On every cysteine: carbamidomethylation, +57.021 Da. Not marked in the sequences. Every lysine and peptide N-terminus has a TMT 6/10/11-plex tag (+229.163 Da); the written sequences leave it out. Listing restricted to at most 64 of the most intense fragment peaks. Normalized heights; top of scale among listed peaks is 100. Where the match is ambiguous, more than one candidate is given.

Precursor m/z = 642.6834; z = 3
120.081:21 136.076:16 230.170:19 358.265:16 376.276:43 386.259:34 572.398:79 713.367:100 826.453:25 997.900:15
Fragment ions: 376.28 [y1], 572.40 [y3], 386.26 [b2], 713.37 [b5], 826.45 [b6], 358.27 [a2], 120.08 [imm(F)], 136.08 [imm(Y)], 230.17 [intact tag]
Call: GVPDDLMYSFPVK
Posterior probability: 0.90
Calculated monoisotopic mass: 1925.0374 Da
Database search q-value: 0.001
From protein: Malate dehydrogenase (mdh1aa, A0A8M1P861)
Taxon: Danio rerio
Termini: one end was not made by the enzyme

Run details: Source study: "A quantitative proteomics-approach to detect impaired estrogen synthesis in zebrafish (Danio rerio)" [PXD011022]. Sample species: Danio rerio. Conditions of this sample: material: liver; time: 21 days exposure. The sample was digested using trypsin. Acquired on Q Exactive.